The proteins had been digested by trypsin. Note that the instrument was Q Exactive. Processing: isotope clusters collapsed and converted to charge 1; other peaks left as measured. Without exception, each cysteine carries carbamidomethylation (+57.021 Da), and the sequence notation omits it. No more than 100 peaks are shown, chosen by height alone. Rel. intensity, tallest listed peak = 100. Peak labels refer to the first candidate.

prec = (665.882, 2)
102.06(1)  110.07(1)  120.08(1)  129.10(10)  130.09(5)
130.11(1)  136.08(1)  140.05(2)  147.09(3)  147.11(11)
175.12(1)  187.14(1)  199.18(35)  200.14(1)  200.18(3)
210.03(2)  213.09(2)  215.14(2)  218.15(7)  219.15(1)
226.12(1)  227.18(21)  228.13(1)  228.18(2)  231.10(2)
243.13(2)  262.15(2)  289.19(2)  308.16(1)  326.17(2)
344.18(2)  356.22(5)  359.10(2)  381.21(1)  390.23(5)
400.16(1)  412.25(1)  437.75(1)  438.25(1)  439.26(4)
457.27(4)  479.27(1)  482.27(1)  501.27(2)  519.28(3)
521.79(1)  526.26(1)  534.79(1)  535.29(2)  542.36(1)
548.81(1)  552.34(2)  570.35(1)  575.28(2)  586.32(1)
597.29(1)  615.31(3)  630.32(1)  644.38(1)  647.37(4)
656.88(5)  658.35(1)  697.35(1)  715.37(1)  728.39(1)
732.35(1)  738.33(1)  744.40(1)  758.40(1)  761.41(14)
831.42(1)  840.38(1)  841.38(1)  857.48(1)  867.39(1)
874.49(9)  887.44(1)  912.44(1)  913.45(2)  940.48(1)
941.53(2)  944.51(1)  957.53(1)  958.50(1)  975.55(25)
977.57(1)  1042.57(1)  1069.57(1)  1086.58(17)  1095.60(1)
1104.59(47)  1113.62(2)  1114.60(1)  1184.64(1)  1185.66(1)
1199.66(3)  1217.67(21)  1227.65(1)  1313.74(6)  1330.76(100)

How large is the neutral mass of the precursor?
It is 1329.749 Da, since (m/z − 1.00728) × 2 gives that value.

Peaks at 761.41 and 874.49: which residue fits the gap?
Between the peaks lies a gap of 113.08, matching leucine or isoleucine (L/I), for which the residue mass is 113.08.

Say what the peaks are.
y1 +K 147.11 | y2 +A 218.15 | y3 +A 289.19 | y4 +T 390.23 | y5 +E 519.28 | y6 +K 647.37 | y7 +N 761.41 | y7++ 381.21 | y8 +I 874.49 | y8++ 437.75 | y9 +T 975.55 | y10 +E 1104.59 | y11 +L 1217.67 | b2 +LL 227.18 | b3 +E 356.22 | b4 +T 457.27 | b5 +I 570.35 | b8 +NKE 941.53 | b9++ +T 521.79 | b10 +A 1113.62 | b11 +A 1184.64 | y1-H2O 129.10 | y1-NH3 130.09 | y2-H2O 200.14 | y5-H2O 501.27 | y8-NH3 857.48 | y9-H2O++ 479.27 | y10-H2O 1086.58 | y11-H2O 1199.66 | b4-H2O 439.26 | b5-H2O 552.34 | b10-H2O 1095.60 | a2 199.18 | a5 542.36 | prec-H2O++ 656.88 | prec 1330.76 | TI-CO internal 187.14 | ET-H2O internal 213.09 | TI internal 215.14 | IN internal 228.13 | ET internal 231.10 | LET-H2O internal 326.17 | LET internal 344.18 | immonium E 102.06 | y1-H2O isotope 130.11 | a2 isotope 200.18 | y2 isotope 219.15 | b2 isotope 228.18

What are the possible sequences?
  LLETINKETAAK (0.99)

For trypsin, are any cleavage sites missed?
1 left uncut: after K7.

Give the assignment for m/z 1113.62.
m/z 1113.62 corresponds to b10, i.e. the first 10 residues (LLETINKETA), charge 1+.

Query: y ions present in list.
y1, y2, y3, y4, y5, y6, y7, y8, y9, y10 and y11.